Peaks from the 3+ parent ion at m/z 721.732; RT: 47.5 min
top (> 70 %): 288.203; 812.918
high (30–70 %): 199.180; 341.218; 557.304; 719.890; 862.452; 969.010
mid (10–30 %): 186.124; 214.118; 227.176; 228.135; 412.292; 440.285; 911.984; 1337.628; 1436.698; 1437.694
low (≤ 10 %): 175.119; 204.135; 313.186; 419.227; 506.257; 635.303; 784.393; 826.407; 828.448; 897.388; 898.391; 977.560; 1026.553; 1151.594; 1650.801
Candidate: ILNVVGEPIDERGPVATDLR, probability 99%
Modified residues: none | Chemical formula: C94H159N27O31 | Calculated mass: 2162.1695 Da | Precursor neutral mass: 2162.174 Da
Peak labels:
- y1, 175.119
- NV-CO internal, 186.124
- a2, 199.180
- NV internal, 214.118
- b2, 227.176
- LN internal, 228.135
- y2, 288.203
- NVV internal, 313.186
- b3, 341.218
- a4, 412.292
- b4, 440.285
- y10++, 557.304
- y13++, 719.890
- y15++, 812.918
- y8, 828.448
- y16++, 862.452
- y17++, 911.984
- y18++, 969.010

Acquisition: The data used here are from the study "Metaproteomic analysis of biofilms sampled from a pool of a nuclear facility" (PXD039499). The sample: organism: biofilm bacterial community (Sphingomonas, Caulobacter, Acidovorax); material: biofilm scraped from pool wall; setting: storage pool for radioactive materials in a nuclear facility. The digestion used trypsin. MS instrument: Q Exactive HF.